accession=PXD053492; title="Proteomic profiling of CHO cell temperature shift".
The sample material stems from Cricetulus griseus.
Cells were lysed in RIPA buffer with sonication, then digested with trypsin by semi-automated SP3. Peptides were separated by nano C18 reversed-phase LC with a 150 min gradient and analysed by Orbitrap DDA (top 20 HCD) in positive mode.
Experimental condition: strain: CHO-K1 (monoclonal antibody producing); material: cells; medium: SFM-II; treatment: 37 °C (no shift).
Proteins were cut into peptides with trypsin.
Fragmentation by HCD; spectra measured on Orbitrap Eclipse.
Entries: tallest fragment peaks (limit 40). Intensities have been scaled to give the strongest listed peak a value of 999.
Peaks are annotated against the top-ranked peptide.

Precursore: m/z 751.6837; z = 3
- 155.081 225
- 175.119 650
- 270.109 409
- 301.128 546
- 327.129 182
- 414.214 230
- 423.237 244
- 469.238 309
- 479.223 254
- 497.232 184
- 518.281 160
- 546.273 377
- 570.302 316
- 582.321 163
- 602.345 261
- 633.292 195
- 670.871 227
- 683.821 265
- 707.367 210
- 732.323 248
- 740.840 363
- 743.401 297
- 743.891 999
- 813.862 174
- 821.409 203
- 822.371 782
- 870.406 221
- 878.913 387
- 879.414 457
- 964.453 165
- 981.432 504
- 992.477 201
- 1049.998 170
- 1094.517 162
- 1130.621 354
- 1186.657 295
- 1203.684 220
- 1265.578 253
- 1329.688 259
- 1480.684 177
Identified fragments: 175.119 (y1) | 423.237 (y3) | 570.302 (y4) | 707.367 (y5) | 821.409 (y6) | 981.432 (y7) | 1094.517 (y8) | 1265.578 (y10) | 633.292 (y10^2) | 683.821 (y11^2) | 1480.684 (y12) | 740.840 (y12^2) | 822.371 (y13^2) | 878.913 (y14^2) | 992.477 (y17^2) | 1049.998 (y18^2) | 155.081 (b2) | 270.109 (b3) | 327.129 (b4) | 497.232 (b6) | 732.323 (y12-NH3^2) | 813.862 (y13-NH3^2) | 479.223 (b6-H2O) | 870.406 (b9-NH3) | 469.238 (a6) | 879.414 (y14^2 13C)
Peptide candidates:
1. GPDGGLLYNTGNIC[Carbamidomethyl]NHFFTR (prob. 99%)
PTMs: carbamidomethylation on C14 | Intensity explained: 63% | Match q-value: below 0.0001 | Neutral mass: 2252.029 Da